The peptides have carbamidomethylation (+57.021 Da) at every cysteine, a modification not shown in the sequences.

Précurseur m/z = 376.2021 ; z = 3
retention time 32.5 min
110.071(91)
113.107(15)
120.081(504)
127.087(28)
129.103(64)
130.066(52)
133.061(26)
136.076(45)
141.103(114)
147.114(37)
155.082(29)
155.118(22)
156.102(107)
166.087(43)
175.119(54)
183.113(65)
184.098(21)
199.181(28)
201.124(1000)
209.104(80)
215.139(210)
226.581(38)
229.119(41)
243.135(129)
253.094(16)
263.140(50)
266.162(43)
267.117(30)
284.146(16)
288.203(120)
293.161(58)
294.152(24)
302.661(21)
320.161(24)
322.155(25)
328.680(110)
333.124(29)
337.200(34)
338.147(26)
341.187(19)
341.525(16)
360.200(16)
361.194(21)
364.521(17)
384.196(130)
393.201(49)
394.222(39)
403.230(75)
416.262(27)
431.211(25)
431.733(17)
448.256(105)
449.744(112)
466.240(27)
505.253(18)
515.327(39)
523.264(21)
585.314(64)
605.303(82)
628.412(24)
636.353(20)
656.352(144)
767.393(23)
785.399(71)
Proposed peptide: DILEAHKGPF (confidence 99%)
Mods: none
Elemental formula: C52H79N13O15
Mass error: +2.3 ppm
Explained intensity: 70%
Bond coverage: 8 of 9
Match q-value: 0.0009
Observed mass: 1125.584 Da
Annotated peaks: a2 = 201.124, imm. F = 120.081, internal LE-CO = 215.139, y6 = 656.352, y7-H2O^2 = 384.196, internal LE = 243.135, y8^2 = 449.744, y6^2 = 328.680, y4 = 448.256, imm. H = 110.071, internal AH = 209.104, y7 = 785.399, y5 = 585.314, y5^2 = 293.161, y2 = 263.140, y7^2 = 393.201, internal HK = 266.162, y1 = 166.087, b2 = 229.119, internal AHKG = 394.222, internal AHK = 337.200, internal GP = 155.082, internal GP-CO = 127.087, internal EAHK = 466.240, internal EAH = 338.147, y3 = 320.161, y7-H2O = 767.393

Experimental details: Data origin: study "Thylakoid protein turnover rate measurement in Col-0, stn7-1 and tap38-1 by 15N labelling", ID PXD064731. Source species: Arabidopsis thaliana. Experimental condition: strain: Col-0; genotype: wild type; treatment: 15N metabolic labelling. Proteins were digested with trypsin. Data were collected with HCD fragmentation on Orbitrap Exploris 240.